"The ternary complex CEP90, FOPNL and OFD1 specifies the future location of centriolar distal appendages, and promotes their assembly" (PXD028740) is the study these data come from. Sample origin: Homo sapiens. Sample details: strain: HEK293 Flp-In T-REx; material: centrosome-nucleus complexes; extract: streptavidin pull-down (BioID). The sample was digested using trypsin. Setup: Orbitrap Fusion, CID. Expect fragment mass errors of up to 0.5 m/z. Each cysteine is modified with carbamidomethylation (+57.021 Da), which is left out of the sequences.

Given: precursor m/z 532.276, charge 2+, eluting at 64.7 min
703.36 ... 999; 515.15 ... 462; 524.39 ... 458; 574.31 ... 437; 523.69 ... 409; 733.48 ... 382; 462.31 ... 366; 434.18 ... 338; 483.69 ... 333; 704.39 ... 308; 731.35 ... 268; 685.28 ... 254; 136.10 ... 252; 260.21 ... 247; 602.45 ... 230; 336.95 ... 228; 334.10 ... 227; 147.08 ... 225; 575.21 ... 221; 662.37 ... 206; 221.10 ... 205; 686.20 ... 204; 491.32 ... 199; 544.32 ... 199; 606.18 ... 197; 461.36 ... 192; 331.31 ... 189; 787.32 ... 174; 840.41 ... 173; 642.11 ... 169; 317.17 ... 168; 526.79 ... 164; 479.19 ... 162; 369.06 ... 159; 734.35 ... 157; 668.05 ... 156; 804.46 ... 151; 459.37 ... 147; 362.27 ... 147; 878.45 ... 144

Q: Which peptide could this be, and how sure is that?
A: GQEM[Oxidation]SLAALK (0.98)

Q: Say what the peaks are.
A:
m/z 515.15: y5
m/z 523.69: prec-H2O^2
m/z 733.48: b7
m/z 462.31: b4
m/z 434.18: a4
m/z 260.21: y2
m/z 602.45: y6
m/z 147.08: y1
m/z 662.37: b6
m/z 331.31: y3
m/z 787.32: b8-NH3
m/z 734.35: b7+i
m/z 804.46: b8
m/z 878.45: y8

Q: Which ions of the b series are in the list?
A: b4, b6, b7 and b8.